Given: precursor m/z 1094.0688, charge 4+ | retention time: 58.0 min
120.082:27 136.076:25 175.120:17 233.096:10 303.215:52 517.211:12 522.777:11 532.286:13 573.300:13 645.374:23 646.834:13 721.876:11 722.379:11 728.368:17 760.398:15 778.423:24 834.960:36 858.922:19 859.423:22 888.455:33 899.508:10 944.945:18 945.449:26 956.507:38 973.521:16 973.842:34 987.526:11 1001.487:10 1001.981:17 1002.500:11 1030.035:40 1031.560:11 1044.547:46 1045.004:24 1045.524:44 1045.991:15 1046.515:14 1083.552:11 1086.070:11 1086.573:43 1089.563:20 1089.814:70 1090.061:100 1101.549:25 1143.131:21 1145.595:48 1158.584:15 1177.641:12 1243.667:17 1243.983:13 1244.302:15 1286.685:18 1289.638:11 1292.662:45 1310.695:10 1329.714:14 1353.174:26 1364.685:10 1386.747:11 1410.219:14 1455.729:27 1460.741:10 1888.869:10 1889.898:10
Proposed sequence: EMANAKEIARTVQILGADFILSLGDNFYFTGVQDINDKR
Estimated probability: 0.99
Molecular formula: C194H306N52O61S | Precursor error: +6.8 ppm | Matched intensity: 78% | Protein match: Tartrate-resistant acid phosphatase type 5 (ACP5, P13686) | Position in protein: 47-85 | Taxon: Homo sapiens
Fragment annotation: p-NH3++++ isotope = 1090.061; p-NH3++++ = 1089.814; y2+ = 303.215; y10+ = 1145.595; y9+ = 1044.547; y11+ = 1292.662; b20++ = 1086.573; b19++ = 1030.035; b18++ = 956.507; b15++ = 834.960; y7+ = 888.455; F immonium = 120.082; y12+ = 1455.729; y24++ = 1353.174; y16++ isotope = 945.449; Y immonium = 136.076; y19++ = 1101.549; y18++ = 1045.004; b14++ = 778.423; y5+ = 645.374; y14++ isotope = 859.423; b21++ = 1143.131; p-H2O++++ = 1089.563; y14++ = 858.922; y16++ = 944.945; y33+++ = 1243.667; y12++ = 728.368; y17++ isotope = 1001.981; y1+ = 175.120; b27+++ = 973.521; y6+ = 760.398; y4+ = 532.286; y10++ = 573.300; y11++ = 646.834; b22-H2O++ = 1177.641; b5+ = 517.211; b13++ isotope = 722.379; b13++ = 721.876; y9++ = 522.777; y8+ = 987.526; a2+ = 233.096; y16+ = 1888.869; y17++ = 1001.487

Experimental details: The sample under study is from Homo sapiens. The proteins underwent trypsin digestion. The method of fragmentation was HCD.